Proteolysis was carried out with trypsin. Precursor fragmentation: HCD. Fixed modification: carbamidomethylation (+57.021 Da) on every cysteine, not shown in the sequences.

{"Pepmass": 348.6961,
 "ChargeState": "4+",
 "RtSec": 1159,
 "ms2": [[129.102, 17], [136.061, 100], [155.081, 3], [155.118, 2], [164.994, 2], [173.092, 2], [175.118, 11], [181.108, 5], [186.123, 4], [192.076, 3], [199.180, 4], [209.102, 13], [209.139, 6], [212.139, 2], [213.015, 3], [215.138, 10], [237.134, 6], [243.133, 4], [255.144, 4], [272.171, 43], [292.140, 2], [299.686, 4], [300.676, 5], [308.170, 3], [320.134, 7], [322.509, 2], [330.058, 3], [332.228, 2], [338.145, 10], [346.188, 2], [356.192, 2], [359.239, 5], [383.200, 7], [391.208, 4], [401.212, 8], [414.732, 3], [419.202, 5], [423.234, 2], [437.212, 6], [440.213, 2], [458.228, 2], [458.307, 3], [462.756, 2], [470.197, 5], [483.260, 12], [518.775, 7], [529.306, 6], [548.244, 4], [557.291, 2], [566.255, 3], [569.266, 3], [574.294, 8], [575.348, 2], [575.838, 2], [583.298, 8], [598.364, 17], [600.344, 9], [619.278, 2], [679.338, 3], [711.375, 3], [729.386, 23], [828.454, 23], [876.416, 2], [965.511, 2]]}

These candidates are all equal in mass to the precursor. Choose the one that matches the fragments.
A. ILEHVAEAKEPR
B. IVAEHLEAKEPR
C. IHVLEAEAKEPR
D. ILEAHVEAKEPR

Answer: D
b and y ions with a match: 10 for A, 7 for B, 7 for C and 15 for D.

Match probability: 99%
What each peak is: 272.17 -> y2; 729.39 -> y6; 828.45 -> y7; 209.10 -> internal AH; 483.26 -> y8 2+; 175.12 -> y1; 338.15 -> internal EAH; 215.14 -> internal LE-CO; 600.34 -> y5; 574.29 -> y10-H2O 2+; 583.30 -> y10 2+; 401.21 -> y3; 383.20 -> y3-H2O; 320.13 -> internal EAH-H2O; 518.78 -> y9 2+; 437.21 -> internal EAHV; 237.13 -> internal HV; 529.31 -> y4; 209.14 -> internal HV-CO; 300.68 -> y5 2+; 181.11 -> internal AH-CO; 243.13 -> internal LE; 199.18 -> a2; 255.14 -> y2-NH3; 308.17 -> internal AHV; 414.73 -> y7 2+; 711.38 -> y6-H2O; 356.19 -> y6-H2O 2+; 322.51 -> y8 3+; 965.51 -> y8; 346.19 -> y9 3+